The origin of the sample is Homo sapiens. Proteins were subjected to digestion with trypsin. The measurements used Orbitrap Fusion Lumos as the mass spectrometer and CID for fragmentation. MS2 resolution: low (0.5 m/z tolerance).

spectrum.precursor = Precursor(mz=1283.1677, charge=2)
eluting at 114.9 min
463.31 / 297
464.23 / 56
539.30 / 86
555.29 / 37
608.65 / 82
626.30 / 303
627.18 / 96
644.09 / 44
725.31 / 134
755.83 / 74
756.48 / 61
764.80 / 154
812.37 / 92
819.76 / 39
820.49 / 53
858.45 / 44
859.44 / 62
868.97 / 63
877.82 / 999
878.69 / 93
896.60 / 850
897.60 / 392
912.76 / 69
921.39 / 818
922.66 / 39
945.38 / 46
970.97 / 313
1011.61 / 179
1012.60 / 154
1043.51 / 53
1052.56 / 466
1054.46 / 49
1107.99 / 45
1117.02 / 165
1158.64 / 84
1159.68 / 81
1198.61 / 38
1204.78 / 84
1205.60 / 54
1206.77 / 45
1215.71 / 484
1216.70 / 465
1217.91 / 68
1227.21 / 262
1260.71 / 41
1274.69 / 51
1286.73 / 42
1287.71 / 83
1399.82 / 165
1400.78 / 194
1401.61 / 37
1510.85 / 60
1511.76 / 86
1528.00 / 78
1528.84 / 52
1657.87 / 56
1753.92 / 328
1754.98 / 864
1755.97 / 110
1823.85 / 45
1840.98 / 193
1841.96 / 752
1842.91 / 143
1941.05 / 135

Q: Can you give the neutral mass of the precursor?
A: Multiplying (m/z − 1.00728) by 2 gives a neutral mass of 2564.321 Da.

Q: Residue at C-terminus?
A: It is lysine (K).

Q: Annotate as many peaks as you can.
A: y11++ 877.82, y3+ 896.60, y12++ 921.39, y6+ 1215.71, y14++ 1052.56, y6+ M+1 1216.70, y3+ M+1 897.60, y11+ 1753.92, y13++ 970.97, b5+ 626.30, b4+ 463.31, y12+ 1840.98, y4+ 1011.61, y8+ 1399.82, y15++ 1117.02, y9++ 764.80, b6+ 725.31, b5+ M+1 627.18, b7+ 812.37, y2+ 539.30, y5+ 1158.64, y9+ 1528.00, y9-NH3+ 1510.85, b4+ M+1 464.23, y9+ M+1 1528.84, y7+ 1286.73

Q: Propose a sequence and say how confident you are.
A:
1) (+42.01)-AGYEYVSPEQLAGFDK(+229.16)YK(+229.16) | 0.99

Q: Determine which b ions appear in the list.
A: b4, b5, b6 and b7.